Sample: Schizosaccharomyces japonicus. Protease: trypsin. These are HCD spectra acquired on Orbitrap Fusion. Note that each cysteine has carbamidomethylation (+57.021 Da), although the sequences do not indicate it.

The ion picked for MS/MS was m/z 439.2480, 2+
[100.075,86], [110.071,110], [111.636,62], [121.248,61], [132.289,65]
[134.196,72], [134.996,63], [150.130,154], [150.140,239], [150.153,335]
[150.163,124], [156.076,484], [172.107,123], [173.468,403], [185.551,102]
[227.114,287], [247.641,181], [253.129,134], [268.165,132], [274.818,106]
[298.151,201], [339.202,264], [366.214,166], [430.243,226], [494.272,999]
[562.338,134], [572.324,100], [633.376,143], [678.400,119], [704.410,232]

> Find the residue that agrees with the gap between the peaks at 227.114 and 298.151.
gap=71.037; residue=alanine (A); residue mass=71.037

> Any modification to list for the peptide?
No, there is none to report.

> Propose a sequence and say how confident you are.
QAALPVAAH - almost certain, 99%

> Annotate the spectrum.
ion	m/z
Imm-H	110.07
y1	156.08
a2	172.11
y2	227.11
y5²⁺	247.64
b3-H2O	253.13
int. PVA	268.17
y3	298.15
int. PVAA	339.20
b4-H2O	366.21
parent-H2O²⁺	430.24
y5	494.27
b6-H2O	562.34
b7-H2O	633.38
y7	678.40
b8-H2O	704.41

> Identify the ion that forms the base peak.
m/z 494.272 is assigned as y5, that is, the last 5 residues (PVAAH), charge 1+.

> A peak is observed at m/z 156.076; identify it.
m/z 156.076 is y1: the last residue (H), charge 1+.

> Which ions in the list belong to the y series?
y1, y2, y3, y5 and y7.

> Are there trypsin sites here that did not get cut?
No missed cleavages.